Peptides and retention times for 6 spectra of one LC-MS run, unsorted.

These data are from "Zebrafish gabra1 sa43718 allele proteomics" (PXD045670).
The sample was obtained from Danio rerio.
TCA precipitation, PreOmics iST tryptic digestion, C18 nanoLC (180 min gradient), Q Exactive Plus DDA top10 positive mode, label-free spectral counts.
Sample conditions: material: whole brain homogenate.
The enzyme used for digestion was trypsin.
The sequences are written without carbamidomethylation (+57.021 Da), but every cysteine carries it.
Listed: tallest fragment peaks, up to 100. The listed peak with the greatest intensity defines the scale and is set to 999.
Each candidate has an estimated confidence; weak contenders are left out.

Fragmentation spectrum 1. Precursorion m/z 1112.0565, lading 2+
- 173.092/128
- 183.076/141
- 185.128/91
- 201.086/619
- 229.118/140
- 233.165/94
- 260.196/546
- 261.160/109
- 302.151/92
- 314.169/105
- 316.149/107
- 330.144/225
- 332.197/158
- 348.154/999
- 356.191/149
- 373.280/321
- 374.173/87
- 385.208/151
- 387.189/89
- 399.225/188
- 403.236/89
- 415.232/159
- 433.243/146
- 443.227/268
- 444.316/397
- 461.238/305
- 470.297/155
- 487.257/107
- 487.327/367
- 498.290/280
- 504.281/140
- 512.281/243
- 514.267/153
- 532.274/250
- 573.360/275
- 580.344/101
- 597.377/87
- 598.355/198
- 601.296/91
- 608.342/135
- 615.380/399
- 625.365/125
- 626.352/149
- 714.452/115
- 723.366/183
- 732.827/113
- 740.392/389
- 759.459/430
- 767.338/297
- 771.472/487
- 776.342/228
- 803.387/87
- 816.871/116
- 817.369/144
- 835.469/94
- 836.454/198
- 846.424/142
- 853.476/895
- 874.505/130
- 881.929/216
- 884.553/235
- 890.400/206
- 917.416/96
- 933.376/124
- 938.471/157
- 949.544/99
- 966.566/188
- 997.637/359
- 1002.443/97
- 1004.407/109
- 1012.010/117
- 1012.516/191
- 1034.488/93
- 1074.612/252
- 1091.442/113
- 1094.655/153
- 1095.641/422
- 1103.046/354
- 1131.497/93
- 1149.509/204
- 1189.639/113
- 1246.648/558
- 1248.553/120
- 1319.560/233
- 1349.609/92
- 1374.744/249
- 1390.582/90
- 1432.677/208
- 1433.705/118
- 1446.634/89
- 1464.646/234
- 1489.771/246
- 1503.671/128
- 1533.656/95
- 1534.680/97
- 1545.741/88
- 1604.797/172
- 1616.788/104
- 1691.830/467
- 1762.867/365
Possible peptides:
1) EAFLASDDKGDSLDSVEALIK, confident
Peak identities: a2+ (173.09), b2-H2O+ (183.08), internal LA (185.13), b2+ (201.09), internal LD (229.12), internal FL-CO (233.17), y2+ (260.20), internal FL (261.16), internal EAL (314.17), internal DSL (316.15), b3-H2O+ (330.14), internal AFL (332.20), b3+ (348.15), y3+ (373.28), internal LASD (387.19), internal AFLA (403.24), a4+ (433.24), b4-H2O+ (443.23), y4+ (444.32), b4+ (461.24), a5+ (504.28), b5-H2O+ (514.27), b5+ (532.27), y5+ (573.36), b6-H2O+ (601.30), b14++ (732.83), y7+ (759.46), b15-H2O++ (767.34), b15++ (776.34), b16-H2O++ (816.87), b16-NH3++ (817.37), y16++ (846.42), y17++ (881.93), b17++ (890.40), y18++ (938.47), y19++ (1012.01), y19++ isotope (1012.52), p-H2O++ (1103.05), b11-H2O+ (1131.50), b11+ (1149.51), y11+ (1189.64), y12+ (1246.65), b13+ (1349.61), y13+ (1374.74), b14-H2O+ (1446.63), b14+ (1464.65), y14+ (1489.77), b15-H2O+ (1533.66), y15+ (1604.80), y16+ (1691.83), y17+ (1762.87)
RT (min): 170.8

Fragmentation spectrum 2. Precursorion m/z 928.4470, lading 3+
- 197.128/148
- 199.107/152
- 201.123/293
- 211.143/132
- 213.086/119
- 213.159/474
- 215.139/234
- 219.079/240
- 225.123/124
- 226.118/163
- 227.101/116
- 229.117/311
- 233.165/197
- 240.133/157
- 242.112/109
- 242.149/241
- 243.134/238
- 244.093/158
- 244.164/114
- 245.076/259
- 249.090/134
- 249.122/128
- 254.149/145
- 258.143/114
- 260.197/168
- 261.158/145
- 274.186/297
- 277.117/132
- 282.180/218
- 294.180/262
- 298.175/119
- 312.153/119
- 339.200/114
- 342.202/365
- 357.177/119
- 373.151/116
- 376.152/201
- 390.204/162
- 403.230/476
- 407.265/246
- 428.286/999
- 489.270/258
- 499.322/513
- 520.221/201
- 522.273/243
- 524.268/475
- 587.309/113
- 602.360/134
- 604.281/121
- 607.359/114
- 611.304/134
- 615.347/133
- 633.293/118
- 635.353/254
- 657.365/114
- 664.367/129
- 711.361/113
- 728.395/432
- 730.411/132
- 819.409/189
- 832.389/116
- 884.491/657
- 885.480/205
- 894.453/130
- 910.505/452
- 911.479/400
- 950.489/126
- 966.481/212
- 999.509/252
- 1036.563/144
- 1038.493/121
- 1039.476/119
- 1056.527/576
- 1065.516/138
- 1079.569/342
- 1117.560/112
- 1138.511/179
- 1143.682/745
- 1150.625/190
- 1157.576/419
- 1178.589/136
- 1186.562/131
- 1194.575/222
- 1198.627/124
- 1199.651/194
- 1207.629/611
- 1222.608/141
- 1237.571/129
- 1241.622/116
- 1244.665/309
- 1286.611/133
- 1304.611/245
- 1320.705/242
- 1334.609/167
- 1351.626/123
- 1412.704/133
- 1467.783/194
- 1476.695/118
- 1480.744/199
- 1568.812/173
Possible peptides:
1) IVEFLQGYDEITAM[Oxidation]TGDGVNDAPALK, fairly confident
Peak identities: b2+ (213.16), internal APA (240.13), y2+ (260.20), internal PAL (282.18), b3+ (342.20), internal EFL (390.20), y4+ (428.29), b4+ (489.27), y5+ (499.32), b5+ (602.36), y7-NH3+ (711.36), y7+ (728.40), b6+ (730.41), y9+ (884.49), b8+ (950.49), y10+ (999.51), y11+ (1056.53), b9+ (1065.52), y12+ (1157.58), b10+ (1194.58), y13-H2O+ (1286.61), y13+ (1304.61), y15-CH4SO+ (1412.70), y15+ (1476.70)
RT (min): 173.6

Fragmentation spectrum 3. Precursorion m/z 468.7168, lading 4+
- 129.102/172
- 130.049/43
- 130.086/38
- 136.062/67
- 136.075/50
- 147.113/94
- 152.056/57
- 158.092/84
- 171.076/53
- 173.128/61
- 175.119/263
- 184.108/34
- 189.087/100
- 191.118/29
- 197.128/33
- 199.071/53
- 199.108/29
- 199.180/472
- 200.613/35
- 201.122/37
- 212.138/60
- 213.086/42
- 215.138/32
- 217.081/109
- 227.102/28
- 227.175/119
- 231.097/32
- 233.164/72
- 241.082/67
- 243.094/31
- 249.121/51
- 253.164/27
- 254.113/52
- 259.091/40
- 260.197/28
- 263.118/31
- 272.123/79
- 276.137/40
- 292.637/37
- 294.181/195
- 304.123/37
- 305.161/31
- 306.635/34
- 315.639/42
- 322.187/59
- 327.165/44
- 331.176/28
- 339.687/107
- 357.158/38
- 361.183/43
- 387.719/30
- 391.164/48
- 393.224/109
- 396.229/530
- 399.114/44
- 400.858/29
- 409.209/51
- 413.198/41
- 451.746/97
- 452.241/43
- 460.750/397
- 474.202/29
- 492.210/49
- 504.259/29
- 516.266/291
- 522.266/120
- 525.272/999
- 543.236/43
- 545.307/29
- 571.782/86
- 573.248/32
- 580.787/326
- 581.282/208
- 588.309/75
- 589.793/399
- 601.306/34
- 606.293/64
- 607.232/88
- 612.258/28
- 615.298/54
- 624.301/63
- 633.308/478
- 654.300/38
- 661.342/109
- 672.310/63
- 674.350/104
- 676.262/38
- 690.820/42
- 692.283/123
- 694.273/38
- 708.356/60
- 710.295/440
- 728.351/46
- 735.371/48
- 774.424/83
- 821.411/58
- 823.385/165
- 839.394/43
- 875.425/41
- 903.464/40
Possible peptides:
1) M[Oxidation]KDTDSEEEIREAFR, confident
Peak identities: y1-NH3+ (158.09), y1+ (175.12), internal DT-CO (189.09), internal DT-H2O (199.07), b2-CH4SO+ (212.14), internal DT (217.08), internal EE-CO (231.10), internal EE-H2O (241.08), internal EE (259.09), b2+ (276.14), b5++ (304.12), y2-NH3+ (305.16), y2+ (322.19), b3-CH4SO+ (327.17), y5-NH3++ (331.18), y5++ (339.69), y6-NH3++ (387.72), b3+ (391.16), y3+ (393.22), y6++ (396.23), y7-H2O++ (451.75), y7-NH3++ (452.24), y7++ (460.75), b4-H2O+ (474.20), b4+ (492.21), y4-H2O+ (504.26), y8-H2O++ (516.27), y4+ (522.27), y8++ (525.27), b5-CH4SO+ (543.24), y9-H2O++ (580.79), y9-NH3++ (581.28), y9++ (589.79), y10-H2O++ (624.30), y10++ (633.31), y5-NH3+ (661.34), b6-H2O+ (676.26), y11++ (690.82), b6+ (694.27), y6-NH3+ (774.42), y7-NH3+ (903.46)
RT (min): 124.4

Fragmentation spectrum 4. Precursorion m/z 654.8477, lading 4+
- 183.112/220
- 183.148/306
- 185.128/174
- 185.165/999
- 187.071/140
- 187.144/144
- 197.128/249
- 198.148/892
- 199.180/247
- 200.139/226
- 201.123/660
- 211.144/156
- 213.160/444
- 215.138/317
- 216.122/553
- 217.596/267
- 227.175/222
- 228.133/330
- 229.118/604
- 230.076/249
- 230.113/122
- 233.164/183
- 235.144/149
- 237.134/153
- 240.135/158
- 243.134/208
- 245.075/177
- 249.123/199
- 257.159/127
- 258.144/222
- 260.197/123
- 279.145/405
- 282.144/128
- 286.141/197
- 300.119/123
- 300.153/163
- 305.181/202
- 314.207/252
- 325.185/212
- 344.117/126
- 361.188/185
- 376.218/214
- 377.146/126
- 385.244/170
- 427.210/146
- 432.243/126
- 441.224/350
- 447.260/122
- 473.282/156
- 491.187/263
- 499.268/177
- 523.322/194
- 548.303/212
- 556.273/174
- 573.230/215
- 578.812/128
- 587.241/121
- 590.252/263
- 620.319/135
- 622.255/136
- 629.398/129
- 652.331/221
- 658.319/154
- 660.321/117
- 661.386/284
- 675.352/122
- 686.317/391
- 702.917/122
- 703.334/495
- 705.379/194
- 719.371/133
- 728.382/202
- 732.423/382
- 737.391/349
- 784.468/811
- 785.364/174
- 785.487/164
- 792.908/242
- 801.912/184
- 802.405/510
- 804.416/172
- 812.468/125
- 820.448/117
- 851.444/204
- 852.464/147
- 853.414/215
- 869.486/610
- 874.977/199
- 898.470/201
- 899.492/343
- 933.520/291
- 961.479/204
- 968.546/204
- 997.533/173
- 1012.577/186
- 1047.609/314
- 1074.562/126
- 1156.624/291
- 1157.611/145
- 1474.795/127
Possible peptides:
1) VINDNFVIVEGLM[Oxidation]STVHAITATQK, confident
Peak identities: a2+ (185.17), b2+ (213.16), y2-H2O+ (257.16), y2-NH3+ (258.14), internal EGL-H2O (282.14), internal VEG (286.14), internal EGL (300.15), internal NDN (344.12), internal NFV (361.19), y3+ (376.22), internal DNF (377.15), y4+ (447.26), internal NDNF (491.19), y5+ (548.30), b5+ (556.27), y11++ (578.81), y12++ (652.33), y6+ (661.39), b6-NH3+ (686.32), b6+ (703.33), y14-H2O++ (728.38), y7+ (732.42), y14++ (737.39), y15-H2O++ (792.91), y15++ (801.91), b7+ (802.41), y16++ (851.44), y8-NH3+ (852.46), y8+ (869.49), b8-NH3+ (898.47), y17-NH3++ (899.49), y9+ (968.55), b9-NH3+ (997.53), y11+ (1156.62)
RT (min): 175.4

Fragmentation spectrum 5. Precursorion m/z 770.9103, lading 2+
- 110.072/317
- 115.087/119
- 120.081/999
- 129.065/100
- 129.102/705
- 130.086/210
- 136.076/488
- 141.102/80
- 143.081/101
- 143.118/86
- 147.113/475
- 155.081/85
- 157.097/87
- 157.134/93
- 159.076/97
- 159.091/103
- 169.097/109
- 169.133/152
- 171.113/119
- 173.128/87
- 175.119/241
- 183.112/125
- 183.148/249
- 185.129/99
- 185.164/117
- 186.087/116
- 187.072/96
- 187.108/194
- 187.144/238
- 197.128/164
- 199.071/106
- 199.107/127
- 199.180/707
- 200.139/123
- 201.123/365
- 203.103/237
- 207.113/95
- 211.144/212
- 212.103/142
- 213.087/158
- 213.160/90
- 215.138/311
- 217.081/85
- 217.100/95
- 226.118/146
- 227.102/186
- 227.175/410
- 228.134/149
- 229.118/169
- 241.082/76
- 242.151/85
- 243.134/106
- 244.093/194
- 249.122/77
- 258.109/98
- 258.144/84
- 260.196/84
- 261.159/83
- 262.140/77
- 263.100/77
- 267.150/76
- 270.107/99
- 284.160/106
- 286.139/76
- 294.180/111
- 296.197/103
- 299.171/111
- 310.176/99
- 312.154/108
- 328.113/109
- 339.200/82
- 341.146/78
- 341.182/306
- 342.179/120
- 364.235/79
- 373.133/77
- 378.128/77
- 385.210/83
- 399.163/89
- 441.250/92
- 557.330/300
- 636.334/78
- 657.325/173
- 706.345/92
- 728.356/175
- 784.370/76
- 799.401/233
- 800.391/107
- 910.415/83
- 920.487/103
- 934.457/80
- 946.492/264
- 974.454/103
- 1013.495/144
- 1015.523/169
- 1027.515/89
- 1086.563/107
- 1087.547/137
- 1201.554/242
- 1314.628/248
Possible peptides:
1) IIIGMDVAASEFFK, confident
Peak identities: imm(F) (120.08), y1-H2O+ (129.10), y1-NH3+ (130.09), y1+ (147.11), a2+ (199.18), b2+ (227.18), internal VAA (242.15), internal DVA (286.14), y2+ (294.18), y3+ (441.25), y5+ (657.33), y6+ (728.36), y7+ (799.40), y9+ (1013.50), y11+ (1201.55), y12+ (1314.63)
RT (min): 176.7

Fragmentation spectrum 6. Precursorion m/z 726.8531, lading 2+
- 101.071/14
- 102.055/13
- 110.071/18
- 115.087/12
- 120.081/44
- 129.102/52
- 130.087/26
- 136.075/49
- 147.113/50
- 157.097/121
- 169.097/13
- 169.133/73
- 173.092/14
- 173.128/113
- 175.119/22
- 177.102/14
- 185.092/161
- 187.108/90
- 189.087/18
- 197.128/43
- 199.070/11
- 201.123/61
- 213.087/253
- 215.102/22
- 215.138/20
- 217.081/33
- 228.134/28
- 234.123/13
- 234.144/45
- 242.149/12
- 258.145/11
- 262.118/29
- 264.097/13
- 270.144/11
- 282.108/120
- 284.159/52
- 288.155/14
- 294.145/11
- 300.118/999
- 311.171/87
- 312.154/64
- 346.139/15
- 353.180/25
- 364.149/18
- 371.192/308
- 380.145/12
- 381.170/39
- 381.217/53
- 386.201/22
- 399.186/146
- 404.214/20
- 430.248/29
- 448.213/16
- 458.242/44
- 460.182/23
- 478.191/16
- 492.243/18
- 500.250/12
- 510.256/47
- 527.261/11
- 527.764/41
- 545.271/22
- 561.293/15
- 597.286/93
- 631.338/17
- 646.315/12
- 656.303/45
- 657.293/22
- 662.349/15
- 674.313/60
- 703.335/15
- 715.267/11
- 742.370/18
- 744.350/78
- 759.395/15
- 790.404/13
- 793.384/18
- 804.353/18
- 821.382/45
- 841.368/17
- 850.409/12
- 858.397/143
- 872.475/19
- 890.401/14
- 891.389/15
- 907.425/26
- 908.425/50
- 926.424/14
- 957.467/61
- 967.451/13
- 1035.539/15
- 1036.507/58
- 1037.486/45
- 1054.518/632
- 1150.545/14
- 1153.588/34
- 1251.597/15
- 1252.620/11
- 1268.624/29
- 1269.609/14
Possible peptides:
1) SPDVPVNFSEFSK, confident
Peak identities: imm(E) (102.06), imm(F) (120.08), y1-H2O+ (129.10), y1-NH3+ (130.09), y1+ (147.11), a2+ (157.10), internal VP-CO (169.13), b2+ (185.09), internal DV-CO (187.11), internal SE-CO (189.09), internal VP (197.13), internal SE-H2O (199.07), internal PD (213.09), internal DV (215.10), internal SE (217.08), internal NF-CO (234.12), y2+ (234.14), internal NF (262.12), b3-H2O+ (282.11), b3+ (300.12), internal PVN (311.17), internal PDV (312.15), internal FSE-H2O (346.14), internal FSE (364.15), a4+ (371.19), b4+ (399.19), internal PVNF (458.24), internal NFSE (478.19), y4-H2O+ (492.24), y4+ (510.26), y9++ (527.76), internal PVNFS (545.27), y5+ (597.29), internal PVNFSE (674.31), y6+ (744.35), y7-NH3+ (841.37), y7+ (858.40), b9-NH3+ (926.42), y8+ (957.47), y9-H2O+ (1036.51), y9-NH3+ (1037.49), y9+ (1054.52), y10+ (1153.59), y11-NH3+ (1251.60), y11+ (1268.62)
RT (min): 159.1